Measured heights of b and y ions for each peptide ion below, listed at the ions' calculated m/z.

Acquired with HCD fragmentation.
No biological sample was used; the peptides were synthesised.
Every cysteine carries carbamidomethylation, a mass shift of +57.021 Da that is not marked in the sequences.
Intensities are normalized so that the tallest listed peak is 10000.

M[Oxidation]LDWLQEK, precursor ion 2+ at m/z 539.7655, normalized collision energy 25
	147.113 1033 (y1)
	259.153 42 (y4^2+)
	261.127 4087 (b2)
	276.155 1718 (y2)
	352.192 107 (y5^2+)
	376.154 2167 (b3)
	404.214 1975 (y3)
	409.706 109 (y6^2+)
	466.248 48 (y7^2+)
	517.298 2554 (y4)
	562.233 984 (b4)
	675.317 656 (b5)
	703.377 3457 (y5)
	803.376 285 (b6)
	818.404 10000 (y6)
	931.488 1449 (y7)
	932.418 179 (b7)

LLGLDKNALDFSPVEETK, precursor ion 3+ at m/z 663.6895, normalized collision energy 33
	147.113 2318 (y1)
	227.175 5977 (b2)
	248.160 2581 (y2)
	284.197 1610 (b3)
	351.687 3135 (y6^2+)
	377.203 844 (y3)
	395.203 1063 (y7^2+)
	506.246 2712 (y4)
	605.314 1810 (y5)
	702.367 10000 (y6)
	789.399 4810 (y7)
	825.483 2847 (b8)
	853.436 751 (y15^2+)
	881.947 5098 (y16^2+)
	936.467 2996 (y8)
	938.489 2438 (y17^2+)
	1051.494 4033 (y9)
	1053.594 1816 (b10)
	1164.578 1110 (y10)
	1235.615 1113 (y11)
	1349.658 1488 (y12)

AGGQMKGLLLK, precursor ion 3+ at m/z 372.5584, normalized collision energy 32
	129.066 2886 (b2)
	147.113 10000 (y1)
	186.087 2754 (b3)
	260.197 5063 (y2)
	373.281 1835 (y3)
	401.765 402 (y7^2+)
	465.794 321 (y8^2+)
	494.305 1231 (y9^2+)
	522.815 3716 (y10^2+)
	543.386 3296 (y5)
	671.481 3926 (y6)
	743.387 378 (b8)
	802.522 3496 (y7)